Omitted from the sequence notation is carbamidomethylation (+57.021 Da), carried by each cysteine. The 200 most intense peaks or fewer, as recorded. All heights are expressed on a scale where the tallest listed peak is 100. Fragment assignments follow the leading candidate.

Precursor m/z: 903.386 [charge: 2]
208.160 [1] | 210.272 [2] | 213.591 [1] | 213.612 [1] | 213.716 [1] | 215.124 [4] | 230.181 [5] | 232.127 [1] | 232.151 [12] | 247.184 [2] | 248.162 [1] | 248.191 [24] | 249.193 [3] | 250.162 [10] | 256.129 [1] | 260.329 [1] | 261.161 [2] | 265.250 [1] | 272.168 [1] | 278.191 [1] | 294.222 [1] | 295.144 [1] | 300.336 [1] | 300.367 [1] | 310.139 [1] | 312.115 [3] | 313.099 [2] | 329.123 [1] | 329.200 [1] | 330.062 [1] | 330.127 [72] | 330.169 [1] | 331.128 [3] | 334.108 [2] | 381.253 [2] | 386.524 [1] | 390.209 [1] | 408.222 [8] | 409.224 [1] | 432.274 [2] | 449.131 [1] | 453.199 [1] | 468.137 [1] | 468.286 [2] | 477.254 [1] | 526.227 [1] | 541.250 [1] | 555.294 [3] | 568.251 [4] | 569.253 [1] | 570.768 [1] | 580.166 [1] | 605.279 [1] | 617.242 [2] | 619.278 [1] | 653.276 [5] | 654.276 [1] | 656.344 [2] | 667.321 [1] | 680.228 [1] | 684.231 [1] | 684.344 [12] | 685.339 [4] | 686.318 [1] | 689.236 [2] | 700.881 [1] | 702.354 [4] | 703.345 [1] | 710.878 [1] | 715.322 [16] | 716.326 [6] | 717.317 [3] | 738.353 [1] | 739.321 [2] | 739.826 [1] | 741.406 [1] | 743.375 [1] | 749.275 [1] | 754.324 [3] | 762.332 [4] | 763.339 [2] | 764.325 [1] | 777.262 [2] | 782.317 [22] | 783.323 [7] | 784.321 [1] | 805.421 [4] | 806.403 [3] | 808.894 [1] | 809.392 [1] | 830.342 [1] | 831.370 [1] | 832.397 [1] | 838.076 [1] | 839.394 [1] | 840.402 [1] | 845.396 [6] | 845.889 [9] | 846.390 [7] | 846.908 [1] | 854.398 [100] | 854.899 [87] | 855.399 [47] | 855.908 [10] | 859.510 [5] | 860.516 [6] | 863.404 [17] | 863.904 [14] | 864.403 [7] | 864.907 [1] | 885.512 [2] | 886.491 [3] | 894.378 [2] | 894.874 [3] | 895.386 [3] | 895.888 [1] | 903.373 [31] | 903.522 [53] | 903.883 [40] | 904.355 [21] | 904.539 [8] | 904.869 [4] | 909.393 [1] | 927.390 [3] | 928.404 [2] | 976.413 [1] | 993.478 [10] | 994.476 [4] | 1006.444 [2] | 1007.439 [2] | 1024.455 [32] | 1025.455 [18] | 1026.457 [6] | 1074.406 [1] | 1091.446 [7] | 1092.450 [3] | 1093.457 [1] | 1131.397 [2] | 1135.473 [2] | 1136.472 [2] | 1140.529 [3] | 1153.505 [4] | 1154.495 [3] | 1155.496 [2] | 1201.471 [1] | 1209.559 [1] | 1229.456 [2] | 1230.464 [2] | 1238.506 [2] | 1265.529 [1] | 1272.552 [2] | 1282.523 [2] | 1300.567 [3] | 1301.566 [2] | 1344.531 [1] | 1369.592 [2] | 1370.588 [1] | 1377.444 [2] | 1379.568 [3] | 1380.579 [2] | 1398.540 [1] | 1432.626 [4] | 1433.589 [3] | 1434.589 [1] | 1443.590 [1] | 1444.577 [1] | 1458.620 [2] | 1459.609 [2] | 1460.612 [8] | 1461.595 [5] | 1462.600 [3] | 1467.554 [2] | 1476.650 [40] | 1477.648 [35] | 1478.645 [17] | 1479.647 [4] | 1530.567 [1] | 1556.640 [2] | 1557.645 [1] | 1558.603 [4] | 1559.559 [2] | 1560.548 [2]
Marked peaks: 248.191 is y(2), 408.222 is y(3), 568.251 is y(4), 715.322 is y(5), 830.342 is y(6), 927.390 is y(7), 1024.455 is y(8), 1153.505 is y(9), 1282.523 is y(10), 1379.568 is y(11), 1476.650 is y(12), 330.127 is b(2), 653.276 is b(5), 782.317 is b(6), 976.413 is b(8), 1091.446 is b(9), 1238.506 is b(10), 1398.540 is b(11), 1558.603 is b(12), 230.181 is y(2)-H2O, 390.209 is y(3)-H2O, 909.393 is y(7)-H2O, 1006.444 is y(8)-H2O, 1135.473 is y(9)-H2O, 1265.529 is y(10)-NH3, 1458.620 is y(12)-H2O, 1459.609 is y(12)-NH3, 232.151 is b(2)-H3PO4, 312.115 is b(2)-H2O, 313.099 is b(2)-NH3, 329.200 is b(3)-H3PO4, 555.294 is b(5)-H3PO4, 684.344 is b(6)-H3PO4, 993.478 is b(9)-H3PO4, 1074.406 is b(9)-NH3, 1140.529 is b(10)-H3PO4, 570.768 is b(10)-H3PO4++, 1300.567 is b(11)-H3PO4, 1460.612 is b(12)-H3PO4, 754.324 is a(6), 854.398 is p-H3PO4++, 894.378 is p-H2O++, 894.874 is p-NH3++, 310.139 is int(PPD), 453.199 is int(PPEE), 468.137 is int(FCC), 617.242 is int(PPDFC), 249.193 is y(2) iso1, 331.128 is b(2) iso1, 409.224 is y(3) iso1, 569.253 is y(4) iso1, 654.276 is b(5) iso1, 716.326 is y(5) iso1, 783.323 is b(6) iso1, 784.321 is b(6) iso2, 854.899 is p-H3PO4++ iso1, 855.399 is p-H3PO4++ iso2, 855.908 is p-H3PO4++ iso3, 994.476 is b(9)-H3PO4 iso1, 1007.439 is y(8)-H2O iso1, 1025.455 is y(8) iso1, 1026.457 is y(8) iso2, 1092.450 is b(9) iso1, 1093.457 is b(9) iso2, 1136.472 is y(9)-H2O iso1, 1301.566 is b(11)-H3PO4 iso1, 1380.579 is y(11) iso1, 1477.648 is y(12) iso1, 1478.645 is y(12) iso2, 1479.647 is y(12) iso3
Rank 1: R(+6.02)S(+79.97)PPEEPPDFCCPK(+4.03), probability 99%
Molecular formula: C67[13C]6H107[2H]4N20O27PS2
Theoretical neutral mass: 1804.7559 Da
Explained intensity: 64%
Bonds covered: 11 of 13
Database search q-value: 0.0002
Protein: NF-kappa-B essential modulator (IKBKG, Q9Y6K9)
Protein positions: 386-399
Order not fixed by the main ion series: R1-S2, P13-K14

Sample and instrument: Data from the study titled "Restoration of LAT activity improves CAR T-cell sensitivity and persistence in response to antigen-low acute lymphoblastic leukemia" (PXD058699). Sample species: Homo sapiens. Experimental condition: strain: Jurkat (CD22BBz CAR clone) co-incubated with NALM6; material: cells; time: 15 min co-incubation; extract: phosphopeptides (TiO2 and Fe-NTA enrichment); fraction: high pH fraction 11. Proteolytic enzyme: trypsin. Instrument used: Q Exactive HF-X. Fragmentation used: HCD.